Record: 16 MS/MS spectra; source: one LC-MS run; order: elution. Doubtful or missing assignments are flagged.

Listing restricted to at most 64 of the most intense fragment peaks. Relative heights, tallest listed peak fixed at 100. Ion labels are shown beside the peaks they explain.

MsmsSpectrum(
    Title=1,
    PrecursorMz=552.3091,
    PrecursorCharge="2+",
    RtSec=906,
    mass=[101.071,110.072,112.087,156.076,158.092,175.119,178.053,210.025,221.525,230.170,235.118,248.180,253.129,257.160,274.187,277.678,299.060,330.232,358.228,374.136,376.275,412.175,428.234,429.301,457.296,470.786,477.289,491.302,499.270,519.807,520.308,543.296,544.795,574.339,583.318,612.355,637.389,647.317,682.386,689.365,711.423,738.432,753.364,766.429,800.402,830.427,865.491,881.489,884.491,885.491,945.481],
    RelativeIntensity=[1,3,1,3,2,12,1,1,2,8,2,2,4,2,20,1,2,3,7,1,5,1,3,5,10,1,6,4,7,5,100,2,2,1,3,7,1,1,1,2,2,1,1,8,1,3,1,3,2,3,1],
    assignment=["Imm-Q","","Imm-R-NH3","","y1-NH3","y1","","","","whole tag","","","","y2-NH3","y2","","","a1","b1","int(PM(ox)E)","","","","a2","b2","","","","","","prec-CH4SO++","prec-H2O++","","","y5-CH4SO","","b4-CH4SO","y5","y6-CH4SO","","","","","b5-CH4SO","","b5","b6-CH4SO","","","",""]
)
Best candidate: (tmt)-QVPM(ox)EVR (very strong)
Modified residues: a TMT 6/10/11-plex tag on the N-terminus and oxidation on M4
Protein: Small ribosomal subunit protein uS7 (rpsG, A0A6P1ZH07)
Species: Oceanidesulfovibrio marinus

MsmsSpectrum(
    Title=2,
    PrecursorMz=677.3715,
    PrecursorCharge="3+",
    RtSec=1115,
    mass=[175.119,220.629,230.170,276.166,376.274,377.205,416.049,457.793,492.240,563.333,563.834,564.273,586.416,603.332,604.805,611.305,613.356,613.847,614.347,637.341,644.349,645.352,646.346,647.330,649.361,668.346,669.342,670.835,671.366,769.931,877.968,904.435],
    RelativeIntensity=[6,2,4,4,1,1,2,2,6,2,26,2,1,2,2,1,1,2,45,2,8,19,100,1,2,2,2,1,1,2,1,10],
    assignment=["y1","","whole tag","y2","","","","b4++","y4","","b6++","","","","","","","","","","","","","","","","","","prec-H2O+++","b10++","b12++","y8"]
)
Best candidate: (tmt)-NVNK(tmt)PDPVTN(deam)SETR (weak)

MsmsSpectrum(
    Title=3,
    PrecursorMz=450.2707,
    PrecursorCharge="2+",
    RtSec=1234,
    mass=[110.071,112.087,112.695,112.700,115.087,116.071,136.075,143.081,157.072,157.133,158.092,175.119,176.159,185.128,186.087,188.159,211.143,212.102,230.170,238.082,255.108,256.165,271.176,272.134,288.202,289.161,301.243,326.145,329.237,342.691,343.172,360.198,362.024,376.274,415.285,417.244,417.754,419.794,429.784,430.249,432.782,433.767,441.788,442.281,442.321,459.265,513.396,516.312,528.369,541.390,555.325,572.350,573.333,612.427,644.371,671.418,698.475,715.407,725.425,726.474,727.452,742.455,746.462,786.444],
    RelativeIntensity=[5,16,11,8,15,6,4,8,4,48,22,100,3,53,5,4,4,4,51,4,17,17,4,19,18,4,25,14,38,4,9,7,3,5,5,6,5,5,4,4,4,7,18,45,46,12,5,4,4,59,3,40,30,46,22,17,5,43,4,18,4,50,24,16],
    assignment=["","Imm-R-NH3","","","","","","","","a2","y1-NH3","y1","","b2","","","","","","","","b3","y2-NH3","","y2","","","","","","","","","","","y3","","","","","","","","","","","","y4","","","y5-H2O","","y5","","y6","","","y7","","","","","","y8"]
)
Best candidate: LAAAGVELR (very strong)
Modified residues: none
Protein: Gamma-glutamyl phosphate reductase (proA, A0ABX6NCR7)
Species: Oceanidesulfovibrio marinus

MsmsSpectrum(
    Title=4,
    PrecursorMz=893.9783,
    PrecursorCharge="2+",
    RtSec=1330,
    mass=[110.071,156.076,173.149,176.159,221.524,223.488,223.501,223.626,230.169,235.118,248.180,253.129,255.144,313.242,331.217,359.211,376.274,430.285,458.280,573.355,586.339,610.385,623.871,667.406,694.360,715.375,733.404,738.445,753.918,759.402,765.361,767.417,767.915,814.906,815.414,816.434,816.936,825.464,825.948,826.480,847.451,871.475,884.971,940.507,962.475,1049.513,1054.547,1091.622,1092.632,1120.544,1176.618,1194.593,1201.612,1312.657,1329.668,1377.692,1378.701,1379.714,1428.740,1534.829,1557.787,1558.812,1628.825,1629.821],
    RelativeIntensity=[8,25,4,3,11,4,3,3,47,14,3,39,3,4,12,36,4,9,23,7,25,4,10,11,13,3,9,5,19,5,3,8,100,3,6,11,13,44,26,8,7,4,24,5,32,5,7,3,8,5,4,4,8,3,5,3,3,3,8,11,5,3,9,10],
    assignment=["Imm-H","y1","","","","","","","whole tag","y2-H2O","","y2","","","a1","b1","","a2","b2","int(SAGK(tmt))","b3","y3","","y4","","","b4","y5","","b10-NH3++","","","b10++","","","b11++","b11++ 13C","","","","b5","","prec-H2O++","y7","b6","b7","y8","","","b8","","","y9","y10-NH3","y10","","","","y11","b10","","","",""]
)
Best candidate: (tmt)-EVQFNDSAGK(tmt)PH (very strong)
Modified residues: a TMT 6/10/11-plex tag on the N-terminus and a TMT 6/10/11-plex tag on K10

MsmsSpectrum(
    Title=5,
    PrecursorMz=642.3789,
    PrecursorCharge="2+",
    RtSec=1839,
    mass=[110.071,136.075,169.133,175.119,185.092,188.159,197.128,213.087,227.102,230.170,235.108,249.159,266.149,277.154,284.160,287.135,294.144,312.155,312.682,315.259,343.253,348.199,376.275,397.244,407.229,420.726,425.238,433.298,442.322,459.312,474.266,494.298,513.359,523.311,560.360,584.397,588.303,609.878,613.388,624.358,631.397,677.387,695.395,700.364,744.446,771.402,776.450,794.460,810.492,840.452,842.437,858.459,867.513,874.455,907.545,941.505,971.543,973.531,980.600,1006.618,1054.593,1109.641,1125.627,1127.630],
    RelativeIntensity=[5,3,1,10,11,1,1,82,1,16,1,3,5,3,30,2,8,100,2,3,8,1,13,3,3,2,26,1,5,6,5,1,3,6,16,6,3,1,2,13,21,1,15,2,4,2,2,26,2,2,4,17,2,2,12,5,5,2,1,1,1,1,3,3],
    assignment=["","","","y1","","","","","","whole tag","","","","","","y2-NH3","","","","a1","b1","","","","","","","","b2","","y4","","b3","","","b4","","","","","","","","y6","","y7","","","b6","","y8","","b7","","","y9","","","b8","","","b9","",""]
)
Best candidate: (tmt)-LVAAPEGIER (strong)
Modified residues: a TMT 6/10/11-plex tag on the N-terminus
Protein: Uracil phosphoribosyltransferase (upp, A0A6P1ZEZ9)
Species: Oceanidesulfovibrio marinus

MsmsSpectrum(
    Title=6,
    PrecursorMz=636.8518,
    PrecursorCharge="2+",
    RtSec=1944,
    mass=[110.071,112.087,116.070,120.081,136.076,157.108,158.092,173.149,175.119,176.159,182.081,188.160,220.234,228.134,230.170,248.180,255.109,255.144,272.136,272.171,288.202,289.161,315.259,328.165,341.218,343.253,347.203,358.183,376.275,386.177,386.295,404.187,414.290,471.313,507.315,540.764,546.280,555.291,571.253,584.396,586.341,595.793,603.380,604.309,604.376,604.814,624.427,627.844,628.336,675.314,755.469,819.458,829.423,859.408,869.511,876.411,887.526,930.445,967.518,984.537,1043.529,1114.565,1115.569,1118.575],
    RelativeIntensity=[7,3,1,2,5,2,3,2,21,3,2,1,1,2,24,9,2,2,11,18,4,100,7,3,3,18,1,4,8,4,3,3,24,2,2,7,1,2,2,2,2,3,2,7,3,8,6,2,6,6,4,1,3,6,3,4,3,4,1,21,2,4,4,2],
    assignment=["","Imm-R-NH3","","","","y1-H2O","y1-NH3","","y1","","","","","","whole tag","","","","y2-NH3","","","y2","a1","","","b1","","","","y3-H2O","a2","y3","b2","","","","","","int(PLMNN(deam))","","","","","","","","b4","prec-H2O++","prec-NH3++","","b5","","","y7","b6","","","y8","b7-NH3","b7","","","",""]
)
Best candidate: (tmt)-LAPLMNN(deam)NR (very strong)
Modified residues: a TMT 6/10/11-plex tag on the N-terminus and deamidation on N7
Protein: maltose alpha-D-glucosyltransferase (treS, A0A6P1ZK20)
Species: Oceanidesulfovibrio marinus

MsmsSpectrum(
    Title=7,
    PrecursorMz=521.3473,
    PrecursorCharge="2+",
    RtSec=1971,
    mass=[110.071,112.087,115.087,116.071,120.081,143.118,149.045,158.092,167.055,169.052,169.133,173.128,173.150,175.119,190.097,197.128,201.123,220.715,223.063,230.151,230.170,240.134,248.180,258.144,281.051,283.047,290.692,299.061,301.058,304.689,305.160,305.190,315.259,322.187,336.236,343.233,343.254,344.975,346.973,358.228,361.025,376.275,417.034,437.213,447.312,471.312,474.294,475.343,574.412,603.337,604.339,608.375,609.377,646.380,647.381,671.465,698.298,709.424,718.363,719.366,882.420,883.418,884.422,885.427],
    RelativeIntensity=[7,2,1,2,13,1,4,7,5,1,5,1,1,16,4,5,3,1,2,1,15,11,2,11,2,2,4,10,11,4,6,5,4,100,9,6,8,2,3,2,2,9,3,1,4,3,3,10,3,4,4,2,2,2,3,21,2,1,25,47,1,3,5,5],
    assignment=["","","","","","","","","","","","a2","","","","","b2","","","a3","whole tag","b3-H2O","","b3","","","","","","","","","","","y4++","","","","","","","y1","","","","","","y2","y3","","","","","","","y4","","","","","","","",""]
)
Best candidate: ISGLPVVK(tmt) (very strong)
Modified residues: a TMT 6/10/11-plex tag on K8
Protein: Inosine-5'-monophosphate dehydrogenase (guaB, A0A6P1ZEJ9)
Species: Oceanidesulfovibrio marinus

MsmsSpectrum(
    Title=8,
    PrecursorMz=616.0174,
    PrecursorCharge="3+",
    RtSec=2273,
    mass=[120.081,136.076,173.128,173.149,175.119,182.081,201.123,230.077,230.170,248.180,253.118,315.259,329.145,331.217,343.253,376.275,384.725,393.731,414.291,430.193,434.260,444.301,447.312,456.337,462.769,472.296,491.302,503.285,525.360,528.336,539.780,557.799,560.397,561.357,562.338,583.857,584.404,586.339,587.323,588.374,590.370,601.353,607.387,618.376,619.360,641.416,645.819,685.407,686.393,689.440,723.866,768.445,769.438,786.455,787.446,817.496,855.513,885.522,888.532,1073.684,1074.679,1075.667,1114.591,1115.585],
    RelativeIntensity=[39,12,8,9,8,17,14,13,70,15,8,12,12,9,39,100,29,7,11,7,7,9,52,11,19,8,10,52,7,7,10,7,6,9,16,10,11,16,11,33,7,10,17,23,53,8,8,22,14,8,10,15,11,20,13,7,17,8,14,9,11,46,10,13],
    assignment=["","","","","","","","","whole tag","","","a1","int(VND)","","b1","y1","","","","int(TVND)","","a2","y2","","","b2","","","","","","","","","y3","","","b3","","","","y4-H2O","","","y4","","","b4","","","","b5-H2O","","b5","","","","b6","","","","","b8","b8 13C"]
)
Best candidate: (tmt)-LENVTVNDLGN(deam)AK(tmt) (strong)
Modified residues: a TMT 6/10/11-plex tag on the N-terminus, deamidation on N11 and a TMT 6/10/11-plex tag on K13
Protein: Chaperonin GroEL (groL, A0A6P1ZMB9)
Species: Oceanidesulfovibrio marinus

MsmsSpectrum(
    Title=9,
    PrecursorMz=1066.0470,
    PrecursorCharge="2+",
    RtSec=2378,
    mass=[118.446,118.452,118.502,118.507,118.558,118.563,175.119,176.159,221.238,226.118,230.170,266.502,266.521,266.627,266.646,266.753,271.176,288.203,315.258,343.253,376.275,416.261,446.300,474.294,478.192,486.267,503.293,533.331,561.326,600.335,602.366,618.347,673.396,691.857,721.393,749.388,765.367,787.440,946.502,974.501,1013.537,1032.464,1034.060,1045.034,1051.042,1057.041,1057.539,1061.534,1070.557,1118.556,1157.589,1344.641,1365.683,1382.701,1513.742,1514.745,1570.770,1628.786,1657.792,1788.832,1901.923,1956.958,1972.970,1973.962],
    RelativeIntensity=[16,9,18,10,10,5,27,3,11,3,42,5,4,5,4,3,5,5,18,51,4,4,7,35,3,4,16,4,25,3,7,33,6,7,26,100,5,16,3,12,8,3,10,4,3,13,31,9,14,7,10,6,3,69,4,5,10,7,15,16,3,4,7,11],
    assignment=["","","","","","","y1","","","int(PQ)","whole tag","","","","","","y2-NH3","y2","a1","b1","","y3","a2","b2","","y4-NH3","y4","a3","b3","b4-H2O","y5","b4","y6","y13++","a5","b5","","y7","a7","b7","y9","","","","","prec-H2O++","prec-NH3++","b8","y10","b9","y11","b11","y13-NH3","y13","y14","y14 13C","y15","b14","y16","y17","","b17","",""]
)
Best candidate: (tmt)-LMSGMPQSGPENAVSQLR (very strong)
Modified residues: a TMT 6/10/11-plex tag on the N-terminus
Protein: Uncharacterized protein (DQK91_05070, A0A6P1ZL32)
Species: Oceanidesulfovibrio marinus

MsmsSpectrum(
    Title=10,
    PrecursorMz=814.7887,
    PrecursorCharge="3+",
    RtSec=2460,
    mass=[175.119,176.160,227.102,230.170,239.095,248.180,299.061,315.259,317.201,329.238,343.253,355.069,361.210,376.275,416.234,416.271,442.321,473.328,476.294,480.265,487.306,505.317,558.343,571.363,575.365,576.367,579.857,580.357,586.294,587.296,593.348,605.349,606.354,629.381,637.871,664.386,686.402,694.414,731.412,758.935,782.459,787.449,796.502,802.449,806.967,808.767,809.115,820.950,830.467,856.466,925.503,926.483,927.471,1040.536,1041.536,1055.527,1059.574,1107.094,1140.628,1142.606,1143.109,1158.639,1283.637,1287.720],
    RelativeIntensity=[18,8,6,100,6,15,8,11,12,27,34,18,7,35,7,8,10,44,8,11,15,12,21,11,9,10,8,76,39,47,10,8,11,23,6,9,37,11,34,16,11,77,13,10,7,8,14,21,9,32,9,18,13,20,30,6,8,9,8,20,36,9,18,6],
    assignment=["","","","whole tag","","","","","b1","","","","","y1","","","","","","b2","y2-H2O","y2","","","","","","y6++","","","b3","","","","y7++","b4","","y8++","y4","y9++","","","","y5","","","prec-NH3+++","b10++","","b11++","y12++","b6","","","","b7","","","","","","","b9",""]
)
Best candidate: (tmt)-SYIAFDEIDK(tmt)APEEK(tmt) (very strong)
Modified residues: a TMT 6/10/11-plex tag on the N-terminus, a TMT 6/10/11-plex tag on K10 and a TMT 6/10/11-plex tag on K15
Protein: Elongation factor Tu (tuf, A0ABX6NCX7)
Species: Oceanidesulfovibrio marinus

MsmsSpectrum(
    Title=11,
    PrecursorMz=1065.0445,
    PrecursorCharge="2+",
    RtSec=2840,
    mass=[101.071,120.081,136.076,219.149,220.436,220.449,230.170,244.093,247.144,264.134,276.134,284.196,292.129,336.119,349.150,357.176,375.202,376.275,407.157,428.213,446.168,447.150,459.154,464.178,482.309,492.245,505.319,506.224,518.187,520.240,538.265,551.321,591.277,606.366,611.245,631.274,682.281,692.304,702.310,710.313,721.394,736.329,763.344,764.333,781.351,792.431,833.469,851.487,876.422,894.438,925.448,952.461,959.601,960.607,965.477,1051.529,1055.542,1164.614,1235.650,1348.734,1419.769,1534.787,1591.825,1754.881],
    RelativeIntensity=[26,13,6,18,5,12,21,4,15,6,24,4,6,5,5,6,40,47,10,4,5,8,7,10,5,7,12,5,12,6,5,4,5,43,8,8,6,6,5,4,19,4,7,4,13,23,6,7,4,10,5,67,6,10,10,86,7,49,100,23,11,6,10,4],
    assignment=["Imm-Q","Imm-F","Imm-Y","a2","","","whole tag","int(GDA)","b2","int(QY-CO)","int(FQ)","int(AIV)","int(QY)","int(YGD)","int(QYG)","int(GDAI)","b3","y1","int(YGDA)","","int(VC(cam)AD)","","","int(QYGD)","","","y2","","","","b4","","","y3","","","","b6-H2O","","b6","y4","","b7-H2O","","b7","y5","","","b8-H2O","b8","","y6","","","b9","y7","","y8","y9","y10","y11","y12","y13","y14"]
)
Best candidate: VFQYGDAIAIVC(cam)ADTEK(tmt) (very strong)
Modified residues: carbamidomethylation on C12 and a TMT 6/10/11-plex tag on K17

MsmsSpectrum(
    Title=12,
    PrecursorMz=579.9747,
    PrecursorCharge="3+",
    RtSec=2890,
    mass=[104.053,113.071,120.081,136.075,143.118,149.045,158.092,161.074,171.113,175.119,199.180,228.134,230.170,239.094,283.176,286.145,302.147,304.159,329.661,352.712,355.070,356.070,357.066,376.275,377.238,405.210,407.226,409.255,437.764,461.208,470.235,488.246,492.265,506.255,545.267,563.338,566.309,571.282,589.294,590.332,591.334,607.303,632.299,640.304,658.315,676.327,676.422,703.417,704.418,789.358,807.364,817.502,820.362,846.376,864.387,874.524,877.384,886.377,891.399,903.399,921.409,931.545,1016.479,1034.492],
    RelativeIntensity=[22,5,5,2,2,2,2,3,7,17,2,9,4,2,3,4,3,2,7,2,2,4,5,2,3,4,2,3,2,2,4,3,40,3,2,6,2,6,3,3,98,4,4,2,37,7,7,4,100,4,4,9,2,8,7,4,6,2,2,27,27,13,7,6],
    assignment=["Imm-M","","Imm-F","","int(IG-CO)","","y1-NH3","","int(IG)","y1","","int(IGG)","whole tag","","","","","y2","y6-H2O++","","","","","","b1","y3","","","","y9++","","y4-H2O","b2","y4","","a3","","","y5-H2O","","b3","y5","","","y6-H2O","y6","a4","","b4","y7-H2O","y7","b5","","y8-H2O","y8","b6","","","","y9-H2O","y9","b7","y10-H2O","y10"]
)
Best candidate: (tmt)-FDVIIGGMS(-h2o)TTTER (weak); (tmt)-FDVIIGGMSTT(-h2o)TER (very weak); (tmt)-FDVIIGGMST(-h2o)TTER (very weak)
The doubt is over which residue is modified.
Protein: Amino acid ABC transporter substrate-binding protein (DQK91_17565, A0A6P1ZCS0)
Species: Oceanidesulfovibrio marinus

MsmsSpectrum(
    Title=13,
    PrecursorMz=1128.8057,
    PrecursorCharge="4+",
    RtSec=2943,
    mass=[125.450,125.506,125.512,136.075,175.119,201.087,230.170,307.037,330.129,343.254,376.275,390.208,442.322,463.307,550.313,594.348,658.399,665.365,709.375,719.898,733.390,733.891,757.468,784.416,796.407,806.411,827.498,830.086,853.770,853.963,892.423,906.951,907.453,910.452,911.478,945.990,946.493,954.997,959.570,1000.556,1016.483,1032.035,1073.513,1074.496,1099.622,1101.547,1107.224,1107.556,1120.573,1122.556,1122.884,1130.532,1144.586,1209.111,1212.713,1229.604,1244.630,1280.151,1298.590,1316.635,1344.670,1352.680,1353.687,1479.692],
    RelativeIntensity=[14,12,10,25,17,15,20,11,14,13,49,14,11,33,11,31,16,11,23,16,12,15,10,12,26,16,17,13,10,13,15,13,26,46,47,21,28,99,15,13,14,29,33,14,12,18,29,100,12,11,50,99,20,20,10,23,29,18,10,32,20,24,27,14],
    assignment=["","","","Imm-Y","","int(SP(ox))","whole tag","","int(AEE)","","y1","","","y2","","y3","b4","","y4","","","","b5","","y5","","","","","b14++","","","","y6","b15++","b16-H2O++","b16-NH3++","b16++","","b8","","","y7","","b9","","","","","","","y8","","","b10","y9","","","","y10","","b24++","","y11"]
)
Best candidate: (tmt)-SLLDVGADVITQHQDSP(ox)GPQEAAEEAGAYSVGYNSDMSK(tmt) isolated at M+1 (weak); (tmt)-SLLDVGADVITQHQDSPGP(ox)QEAAEEAGAYSVGYNSDMSK(tmt) isolated at M+1 (very weak)
The doubt is over which residue is modified.
Protein: BMP family ABC transporter substrate-binding protein (DQK91_01575, A0A6P1ZQ49)
Species: Oceanidesulfovibrio marinus

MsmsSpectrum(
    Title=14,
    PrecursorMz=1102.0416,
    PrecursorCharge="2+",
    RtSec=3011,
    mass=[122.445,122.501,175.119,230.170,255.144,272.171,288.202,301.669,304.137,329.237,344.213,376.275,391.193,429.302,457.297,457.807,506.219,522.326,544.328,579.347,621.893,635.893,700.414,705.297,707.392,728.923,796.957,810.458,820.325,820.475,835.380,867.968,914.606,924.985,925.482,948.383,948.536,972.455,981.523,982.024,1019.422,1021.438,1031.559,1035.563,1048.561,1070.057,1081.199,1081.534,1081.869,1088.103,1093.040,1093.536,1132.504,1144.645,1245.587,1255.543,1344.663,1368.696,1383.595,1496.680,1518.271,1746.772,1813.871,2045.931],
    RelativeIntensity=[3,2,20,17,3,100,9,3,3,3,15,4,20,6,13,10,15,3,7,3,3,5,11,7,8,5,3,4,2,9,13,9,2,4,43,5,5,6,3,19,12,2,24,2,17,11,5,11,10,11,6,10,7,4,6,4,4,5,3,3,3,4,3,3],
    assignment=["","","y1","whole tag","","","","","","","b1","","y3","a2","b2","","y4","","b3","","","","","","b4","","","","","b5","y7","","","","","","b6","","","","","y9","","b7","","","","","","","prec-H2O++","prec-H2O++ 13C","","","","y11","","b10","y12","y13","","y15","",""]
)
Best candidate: (tmt)-NISYIQSFADTLDDSER (very strong)
Modified residues: a TMT 6/10/11-plex tag on the N-terminus
Protein: Glycosyltransferase family 4 protein (E8L03_00120, A0ABX6N9Z7)
Species: Oceanidesulfovibrio marinus

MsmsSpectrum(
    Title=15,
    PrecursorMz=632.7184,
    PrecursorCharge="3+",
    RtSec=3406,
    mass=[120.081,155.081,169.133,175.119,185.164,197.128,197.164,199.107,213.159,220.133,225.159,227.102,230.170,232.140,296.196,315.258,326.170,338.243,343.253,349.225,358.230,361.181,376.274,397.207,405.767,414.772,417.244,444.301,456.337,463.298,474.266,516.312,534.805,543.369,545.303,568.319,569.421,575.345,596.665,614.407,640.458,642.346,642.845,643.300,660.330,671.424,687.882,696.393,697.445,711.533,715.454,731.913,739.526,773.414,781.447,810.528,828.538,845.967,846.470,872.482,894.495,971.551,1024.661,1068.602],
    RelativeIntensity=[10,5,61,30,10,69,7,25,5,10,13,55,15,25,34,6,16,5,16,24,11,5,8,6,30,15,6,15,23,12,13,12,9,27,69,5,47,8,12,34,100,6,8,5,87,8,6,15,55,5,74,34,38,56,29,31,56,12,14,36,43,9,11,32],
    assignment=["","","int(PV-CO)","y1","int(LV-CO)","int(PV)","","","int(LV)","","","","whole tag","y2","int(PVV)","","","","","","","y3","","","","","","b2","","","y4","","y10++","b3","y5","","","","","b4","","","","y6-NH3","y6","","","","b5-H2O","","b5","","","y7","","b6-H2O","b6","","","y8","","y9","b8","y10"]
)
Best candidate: (tmt)-TLVATLPVVLN(deam)ALEGR (very strong)
Modified residues: a TMT 6/10/11-plex tag on the N-terminus and deamidation on N11
Protein: Protein translocase subunit SecA (secA, A0A6P1ZP92)
Species: Oceanidesulfovibrio marinus

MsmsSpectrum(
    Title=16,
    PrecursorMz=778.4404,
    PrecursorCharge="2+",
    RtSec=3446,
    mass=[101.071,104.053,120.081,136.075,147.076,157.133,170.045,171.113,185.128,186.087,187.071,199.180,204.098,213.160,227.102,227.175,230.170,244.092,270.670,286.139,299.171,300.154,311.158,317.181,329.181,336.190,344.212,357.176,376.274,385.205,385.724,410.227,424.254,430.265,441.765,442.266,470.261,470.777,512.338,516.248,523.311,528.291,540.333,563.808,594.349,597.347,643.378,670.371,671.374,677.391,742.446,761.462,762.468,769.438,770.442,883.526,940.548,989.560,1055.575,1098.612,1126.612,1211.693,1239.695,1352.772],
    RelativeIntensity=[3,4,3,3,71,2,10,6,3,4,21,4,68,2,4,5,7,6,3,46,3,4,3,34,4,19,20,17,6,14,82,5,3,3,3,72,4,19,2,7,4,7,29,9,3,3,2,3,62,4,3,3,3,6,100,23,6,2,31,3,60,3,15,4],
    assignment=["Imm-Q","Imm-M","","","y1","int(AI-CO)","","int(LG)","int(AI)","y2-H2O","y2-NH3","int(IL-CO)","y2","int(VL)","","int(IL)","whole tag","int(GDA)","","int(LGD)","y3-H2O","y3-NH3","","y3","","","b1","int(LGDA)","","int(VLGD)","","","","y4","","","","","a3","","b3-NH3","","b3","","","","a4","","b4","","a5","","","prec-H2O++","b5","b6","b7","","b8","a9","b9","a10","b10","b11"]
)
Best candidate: (tmt)-NPVMVLGDAILGQ (very strong)
Modified residues: a TMT 6/10/11-plex tag on the N-terminus
Protein: 3-methyl-2-oxobutanoate dehydrogenase subunit VorB (vorB, A0A6P1ZL90)
Species: Oceanidesulfovibrio marinus

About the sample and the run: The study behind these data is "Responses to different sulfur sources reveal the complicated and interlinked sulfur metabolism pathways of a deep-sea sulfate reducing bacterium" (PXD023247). This one is from Oceanidesulfovibrio marinus. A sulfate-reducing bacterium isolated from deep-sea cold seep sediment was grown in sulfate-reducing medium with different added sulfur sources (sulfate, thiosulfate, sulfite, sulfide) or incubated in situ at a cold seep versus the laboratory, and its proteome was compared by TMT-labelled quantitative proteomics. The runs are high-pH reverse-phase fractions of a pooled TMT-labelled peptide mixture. Recorded for this sample: run type: fraction series; strain: CS1; material: cells. Digestion enzyme: trypsin. MS/MS on Q Exactive Plus, fragmentation by HCD.